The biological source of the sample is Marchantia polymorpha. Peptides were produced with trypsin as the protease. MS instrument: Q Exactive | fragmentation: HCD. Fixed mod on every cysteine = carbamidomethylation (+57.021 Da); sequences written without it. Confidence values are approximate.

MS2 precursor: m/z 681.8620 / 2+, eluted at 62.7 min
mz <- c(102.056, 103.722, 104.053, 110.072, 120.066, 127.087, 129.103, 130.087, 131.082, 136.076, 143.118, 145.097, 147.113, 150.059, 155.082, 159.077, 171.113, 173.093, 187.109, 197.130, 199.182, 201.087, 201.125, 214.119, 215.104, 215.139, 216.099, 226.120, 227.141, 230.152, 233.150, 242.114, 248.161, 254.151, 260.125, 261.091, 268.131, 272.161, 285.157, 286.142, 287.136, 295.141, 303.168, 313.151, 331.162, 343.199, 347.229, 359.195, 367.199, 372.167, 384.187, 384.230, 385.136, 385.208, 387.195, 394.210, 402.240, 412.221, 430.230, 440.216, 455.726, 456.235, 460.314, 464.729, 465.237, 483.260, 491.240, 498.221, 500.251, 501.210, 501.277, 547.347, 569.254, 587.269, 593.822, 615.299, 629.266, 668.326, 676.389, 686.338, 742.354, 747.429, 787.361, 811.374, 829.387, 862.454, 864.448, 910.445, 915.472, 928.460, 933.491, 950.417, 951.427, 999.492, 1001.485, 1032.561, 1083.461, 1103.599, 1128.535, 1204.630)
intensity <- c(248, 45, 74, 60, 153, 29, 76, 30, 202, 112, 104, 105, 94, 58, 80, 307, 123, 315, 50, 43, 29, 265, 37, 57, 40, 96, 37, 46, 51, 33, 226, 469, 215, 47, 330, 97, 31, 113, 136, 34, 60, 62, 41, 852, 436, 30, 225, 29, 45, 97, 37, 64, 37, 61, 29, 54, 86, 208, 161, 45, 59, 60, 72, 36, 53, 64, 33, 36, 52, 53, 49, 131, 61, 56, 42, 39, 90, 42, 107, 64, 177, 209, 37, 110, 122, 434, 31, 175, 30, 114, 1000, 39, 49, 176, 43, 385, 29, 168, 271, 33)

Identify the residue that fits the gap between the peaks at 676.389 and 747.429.
Gap 71.040: alanine (A), residue mass 71.037.

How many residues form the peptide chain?
A total of 14 residues.

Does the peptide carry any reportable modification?
None to report.

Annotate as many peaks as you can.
[(147.113, "y1 +K"), (248.161, "y2 +T"), (347.229, "y3 +V"), (460.314, "y4 +I"), (547.347, "y5 +S"), (676.389, "y6 +E"), (747.429, "y7 +A"), (862.454, "y8 +D"), (933.491, "y9 +A"), (1032.561, "y10 +V"), (1103.599, "y11 +A"), (159.077, "b2 +SA"), (260.125, "b3 +T"), (331.162, "b4 +A"), (430.230, "b5 +V"), (129.103, "y1-H2O"), (130.087, "y1-NH3"), (230.152, "y2-H2O"), (915.472, "y9-H2O"), (593.822, "y12-H2O++"), (242.114, "b3-H2O"), (313.151, "b4-H2O"), (412.221, "b5-H2O"), (483.260, "b6-H2O"), (131.082, "a2"), (303.168, "a4"), (143.118, "int(AV-CO)"), (145.097, "int(AT-CO)"), (155.082, "int(AT-H2O)"), (171.113, "int(AV)"), (173.093, "int(AT)"), (201.087, "int(AE)"), (201.125, "int(SI)"), (254.151, "int(TAV-H2O)"), (272.161, "int(TAV)"), (286.142, "int(VAD)"), (343.199, "int(ATAV)"), (102.056, "imm(E)")]

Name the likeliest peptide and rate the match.
1. SATAVADAESIVTK | 99%

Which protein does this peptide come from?
PCI domain-containing protein (AXG93_4170s1120, A0A176VMY3), residues 803 to 816.

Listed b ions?
b2, b3, b4 and b5.

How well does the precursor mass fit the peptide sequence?
Expected m/z 681.8592; deviation +4.1 ppm.

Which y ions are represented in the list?
y1, y2, y3, y4, y5, y6, y7, y8, y9, y10 and y11.